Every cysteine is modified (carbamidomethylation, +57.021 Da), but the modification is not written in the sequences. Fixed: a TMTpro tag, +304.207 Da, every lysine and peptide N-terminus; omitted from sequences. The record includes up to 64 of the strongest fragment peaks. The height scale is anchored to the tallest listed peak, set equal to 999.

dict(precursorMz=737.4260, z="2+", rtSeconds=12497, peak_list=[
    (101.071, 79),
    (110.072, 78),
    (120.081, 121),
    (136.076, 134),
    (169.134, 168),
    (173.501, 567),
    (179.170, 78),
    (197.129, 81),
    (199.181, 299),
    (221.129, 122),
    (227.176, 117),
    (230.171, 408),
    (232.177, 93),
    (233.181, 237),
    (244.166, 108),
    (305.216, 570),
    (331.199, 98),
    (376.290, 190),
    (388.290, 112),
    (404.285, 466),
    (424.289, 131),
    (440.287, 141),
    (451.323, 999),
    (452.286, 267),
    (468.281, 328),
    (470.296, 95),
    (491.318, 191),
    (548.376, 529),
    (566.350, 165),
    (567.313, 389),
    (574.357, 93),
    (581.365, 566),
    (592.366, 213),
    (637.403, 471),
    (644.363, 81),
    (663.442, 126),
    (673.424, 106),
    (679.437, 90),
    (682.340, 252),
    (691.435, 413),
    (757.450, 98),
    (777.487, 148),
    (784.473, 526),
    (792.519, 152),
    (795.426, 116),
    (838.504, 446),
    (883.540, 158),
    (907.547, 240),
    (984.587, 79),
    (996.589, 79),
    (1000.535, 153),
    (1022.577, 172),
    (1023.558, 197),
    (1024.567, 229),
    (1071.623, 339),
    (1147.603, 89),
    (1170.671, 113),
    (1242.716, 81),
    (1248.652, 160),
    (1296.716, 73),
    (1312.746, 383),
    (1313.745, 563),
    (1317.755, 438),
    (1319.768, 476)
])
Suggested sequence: FDDEVLK
Chance of being right: 90%
Modified residues: only the fixed ones | Chemical formula: C55[13C]14H110N10[15N]4O20 | Calculated monoisotopic mass: 1472.8372 Da | Mass error: +0.2 ppm | Share of listed intensity explained: 22% | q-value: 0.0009 | Taxon: Mus musculus | Precursor neutral mass: 1472.837 Da | Residues the ladder does not order: E4-L6
Identified fragments: y1 (451.323); y4 (792.519); y5 (907.547); y6 (1022.577); b1 (452.286); b2 (567.313); b3 (682.340); a1 (424.289); imm F (120.081); tag ion (305.216)
Likely also present: VSTVFWK (2+, m/z 737.95): b2 (491.318); b3 (592.366); y2 (637.403); b4 (691.435); y3 (784.473); b5 (838.504); y4 (883.540); y5 (984.587); y6 (1071.623)

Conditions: Species of origin: Mus musculus. The study tests whether the microbial metabolite imidazole propionate (ImP) drives atherosclerosis through the imidazoline-1 receptor in myeloid cells. Mouse bone marrow-derived macrophages and embryonic fibroblasts were treated in vitro with or without ImP (10 µM), with or without the receptor antagonist AGN192403, for 3 h, then analysed by proteomics and phosphoproteomics. The proteins were cleaved with trypsin. MS instrument: Orbitrap Fusion | fragmentation: HCD.